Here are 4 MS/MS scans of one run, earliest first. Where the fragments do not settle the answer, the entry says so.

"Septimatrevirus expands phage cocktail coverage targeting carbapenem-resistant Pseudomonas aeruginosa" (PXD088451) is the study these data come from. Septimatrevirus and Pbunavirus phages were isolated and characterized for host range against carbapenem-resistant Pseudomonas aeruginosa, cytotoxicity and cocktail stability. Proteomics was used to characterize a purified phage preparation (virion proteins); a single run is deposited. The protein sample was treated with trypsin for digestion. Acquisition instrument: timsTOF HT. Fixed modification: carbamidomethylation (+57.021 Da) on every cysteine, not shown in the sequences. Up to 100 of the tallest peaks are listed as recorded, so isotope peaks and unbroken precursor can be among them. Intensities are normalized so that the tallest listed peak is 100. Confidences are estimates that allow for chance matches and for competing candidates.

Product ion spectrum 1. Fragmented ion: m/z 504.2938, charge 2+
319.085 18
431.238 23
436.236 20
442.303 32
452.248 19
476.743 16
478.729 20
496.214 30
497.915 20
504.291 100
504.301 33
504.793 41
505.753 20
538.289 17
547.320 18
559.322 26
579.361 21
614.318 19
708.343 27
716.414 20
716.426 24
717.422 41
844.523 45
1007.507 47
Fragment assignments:
* 442.30 = y4
* 579.36 = y5 +H
* 716.43 = y6 +H
* 844.52 = y7 +K
* 431.24 = b7^2+
* 504.29 = p^2+
* 504.79 = p^2+ iso1
Ranking:
1) YKHHPVVK | probable, 90%
Calculated mass: 1006.5712 Da
Bonds covered: 5 of 7
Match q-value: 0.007
Order taken from the database: P5-V7

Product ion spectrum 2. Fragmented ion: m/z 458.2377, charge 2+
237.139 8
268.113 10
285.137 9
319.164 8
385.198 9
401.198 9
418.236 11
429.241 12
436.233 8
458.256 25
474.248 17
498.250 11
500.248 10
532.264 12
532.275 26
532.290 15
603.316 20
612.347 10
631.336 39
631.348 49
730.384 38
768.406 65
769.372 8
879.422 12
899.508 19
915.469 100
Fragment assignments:
* 319.16 = y3 +GDK
* 418.24 = y4 +V
* 532.28 = y5 +N
* 631.34 = y6 +V
* 768.41 = y7 +H
* 285.14 = b2 +FH
* 498.25 = b4 +VN
* 769.37 = b7 +VGD
* 401.20 = y4-NH3
* 915.47 = p
Ranking:
1) FHVNVGDK | secure, 98%
Calculated mass: 914.4610 Da
Bonds covered: 6 of 7
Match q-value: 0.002
Order taken from the database: G6-D7

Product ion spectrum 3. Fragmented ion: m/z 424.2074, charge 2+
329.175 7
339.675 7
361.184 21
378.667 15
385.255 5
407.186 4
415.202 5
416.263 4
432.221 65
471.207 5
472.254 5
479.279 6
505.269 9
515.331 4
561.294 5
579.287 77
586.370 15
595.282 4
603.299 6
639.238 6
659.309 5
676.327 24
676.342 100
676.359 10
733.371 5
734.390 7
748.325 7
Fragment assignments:
* 361.18 = y3 +ADR
* 432.22 = y4 +A
* 579.29 = y5 +F
* 676.34 = y6 +P
* 659.31 = y6-NH3
* 415.20 = p-H2O^2+
Ranking:
1) GNPFAADR | probable, 90%
Calculated mass: 846.3984 Da
Bonds covered: 4 of 7
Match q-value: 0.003
Order taken from the database: G1-N2, A6-R8

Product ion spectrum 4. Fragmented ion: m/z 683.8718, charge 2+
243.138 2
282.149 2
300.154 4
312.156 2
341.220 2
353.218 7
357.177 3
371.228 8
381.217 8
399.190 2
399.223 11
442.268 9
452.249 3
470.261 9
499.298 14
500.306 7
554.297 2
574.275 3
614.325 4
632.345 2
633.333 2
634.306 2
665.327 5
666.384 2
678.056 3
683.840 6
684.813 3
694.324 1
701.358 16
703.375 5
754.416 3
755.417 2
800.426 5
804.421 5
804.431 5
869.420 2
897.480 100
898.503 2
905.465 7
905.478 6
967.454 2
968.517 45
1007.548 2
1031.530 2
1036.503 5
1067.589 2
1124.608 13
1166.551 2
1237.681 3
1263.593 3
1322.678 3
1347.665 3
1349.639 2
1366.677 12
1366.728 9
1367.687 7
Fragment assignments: no assignments
Ranking: no reliable match